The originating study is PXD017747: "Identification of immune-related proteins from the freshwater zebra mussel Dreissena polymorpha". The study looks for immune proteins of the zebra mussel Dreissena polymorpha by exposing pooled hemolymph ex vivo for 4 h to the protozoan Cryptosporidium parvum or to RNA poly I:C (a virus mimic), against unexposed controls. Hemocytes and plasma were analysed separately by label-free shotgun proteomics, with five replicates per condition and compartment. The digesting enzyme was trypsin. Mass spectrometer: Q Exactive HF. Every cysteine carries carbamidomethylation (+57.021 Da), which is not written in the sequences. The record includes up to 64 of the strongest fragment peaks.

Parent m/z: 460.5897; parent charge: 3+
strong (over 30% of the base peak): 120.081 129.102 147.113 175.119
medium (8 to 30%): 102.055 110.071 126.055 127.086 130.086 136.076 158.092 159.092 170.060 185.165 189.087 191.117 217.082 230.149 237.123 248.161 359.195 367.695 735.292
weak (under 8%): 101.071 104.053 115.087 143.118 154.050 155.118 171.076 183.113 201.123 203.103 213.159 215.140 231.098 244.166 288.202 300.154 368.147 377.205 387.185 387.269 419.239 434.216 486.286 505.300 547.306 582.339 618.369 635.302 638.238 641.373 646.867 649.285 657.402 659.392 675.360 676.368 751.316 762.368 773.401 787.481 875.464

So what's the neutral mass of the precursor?
A neutral mass of 1378.747 Da follows from (m/z − 1.00728) × 3.

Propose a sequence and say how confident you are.
SEFRELLKETK (confidence 99%)

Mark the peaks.
147.113,y_1
248.161,y_2
377.205,y_3
505.300,y_4
582.339,y_9++
646.867,y_10++
217.082,b_2
875.464,b_7
129.102,y_1-H2O
130.086,y_1-NH3
230.149,y_2-H2O
359.195,y_3-H2O
189.087,a_2
102.055,imm(E)
120.081,imm(F)

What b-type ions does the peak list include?
b2 and b7.

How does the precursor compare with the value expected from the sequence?
m/z calculated: 460.5892. Resulting error: +1.2 ppm.

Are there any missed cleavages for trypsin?
n = 2; after R4 and K8.

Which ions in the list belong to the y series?
y1, y2, y3, y4, y9 and y10.